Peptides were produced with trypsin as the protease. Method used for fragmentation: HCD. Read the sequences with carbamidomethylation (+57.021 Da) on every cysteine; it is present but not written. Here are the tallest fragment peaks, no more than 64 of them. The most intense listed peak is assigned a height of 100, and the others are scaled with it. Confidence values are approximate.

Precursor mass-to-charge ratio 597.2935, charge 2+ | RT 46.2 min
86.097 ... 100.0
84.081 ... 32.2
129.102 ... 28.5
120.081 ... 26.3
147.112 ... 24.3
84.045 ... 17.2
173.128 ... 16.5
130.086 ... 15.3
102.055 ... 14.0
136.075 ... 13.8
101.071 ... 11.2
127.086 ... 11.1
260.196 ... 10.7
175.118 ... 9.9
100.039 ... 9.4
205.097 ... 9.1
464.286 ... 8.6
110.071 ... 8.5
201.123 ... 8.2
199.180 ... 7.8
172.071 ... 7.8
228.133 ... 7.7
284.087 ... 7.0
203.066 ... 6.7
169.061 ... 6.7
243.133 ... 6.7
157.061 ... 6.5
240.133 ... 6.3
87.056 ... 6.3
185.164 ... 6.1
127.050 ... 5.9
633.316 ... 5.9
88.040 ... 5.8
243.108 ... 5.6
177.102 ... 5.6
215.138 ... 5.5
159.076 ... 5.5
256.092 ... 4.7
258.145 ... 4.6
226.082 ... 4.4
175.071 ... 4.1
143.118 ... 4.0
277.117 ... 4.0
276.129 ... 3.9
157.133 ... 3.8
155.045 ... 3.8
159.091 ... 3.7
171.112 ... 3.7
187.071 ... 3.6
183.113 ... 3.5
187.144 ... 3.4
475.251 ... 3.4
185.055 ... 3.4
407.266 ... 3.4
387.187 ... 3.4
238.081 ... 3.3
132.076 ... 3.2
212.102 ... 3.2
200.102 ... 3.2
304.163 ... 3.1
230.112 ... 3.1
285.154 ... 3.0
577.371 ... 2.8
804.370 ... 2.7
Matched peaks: 86.10 is imm. L/I | 84.08 is imm. K-17 | 129.10 is y1-18 | 120.08 is imm. F | 147.11 is y1 | 130.09 is y1-17 | 260.20 is y2 | 100.04 is b1 | 464.29 is y4 | 284.09 is b3-18 | 169.06 is b2-18 | 87.06 is imm. N | 88.04 is imm. D | 159.08 is a2 | 187.07 is b2 | 407.27 is y3 | 285.15 is internal-NLG | 577.37 is y5
Likeliest peptide: (ac)-GSDSNNLGFLK (high)
PTMs: acetylation on the N-terminus; Elemental formula: C51H80N14O19; Intensity explained: 51%; Residues whose order the peaks leave open: D3-N6